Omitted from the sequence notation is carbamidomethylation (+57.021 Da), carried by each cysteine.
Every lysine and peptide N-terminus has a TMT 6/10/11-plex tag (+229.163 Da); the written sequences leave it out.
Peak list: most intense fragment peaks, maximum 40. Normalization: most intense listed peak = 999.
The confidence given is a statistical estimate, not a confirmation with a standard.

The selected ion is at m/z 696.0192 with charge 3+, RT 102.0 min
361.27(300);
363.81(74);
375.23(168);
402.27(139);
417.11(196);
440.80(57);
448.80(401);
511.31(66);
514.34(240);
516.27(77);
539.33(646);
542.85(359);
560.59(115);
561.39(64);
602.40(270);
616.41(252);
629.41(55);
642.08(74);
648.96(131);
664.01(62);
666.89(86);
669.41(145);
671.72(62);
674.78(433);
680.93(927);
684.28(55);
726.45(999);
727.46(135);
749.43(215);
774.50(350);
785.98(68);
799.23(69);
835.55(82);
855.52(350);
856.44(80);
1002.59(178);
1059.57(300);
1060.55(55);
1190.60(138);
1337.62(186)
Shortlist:
#1 GDHPIM(ox)MGFEPLVNQR [0.95]
Calculated mass: 2085.0339 Da
Intensity explained: 79%
Bond coverage: 11 of 15
Residues whose order the peaks leave open: G1-D2, P4-I5, N14-R16
Identified fragments: y6++ (363.81), b5++ (375.23), b2+ (402.27), y3+ (417.11), b6++ (448.80), a3+ (511.31), b7++ (514.34), y4+ (516.27), b3+ (539.33), b8++ (542.85), b9++ (616.41), y5+ (629.41), y11++ (669.41), b10++ (680.93), y6+ (726.45), y6+ isotope (727.46), b5+ (749.43), y13++ (774.50), b12++ (785.98), b13++ (835.55), y7+ (855.52), y7+ isotope (856.44), y8+ (1002.59), y9+ (1059.57), y9+ isotope (1060.55), y10+ (1190.60), y11+ (1337.62)

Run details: The material is from Homo sapiens. Sample conditions: run type: fraction series; strain: Jurkat; material: cells; health: T-cell acute lymphoblastic leukemia cell line; time: 4 hours; tmt channels: vehicle (DMSO) x3, ALV1 1 µM, ALV2 1 µM; fraction: 7. The proteins had been digested by trypsin. The peptide ions were fragmented by CID; the mass spectrometer was Orbitrap Fusion Lumos. Low-resolution MS/MS; allow 0.5 m/z on fragment masses.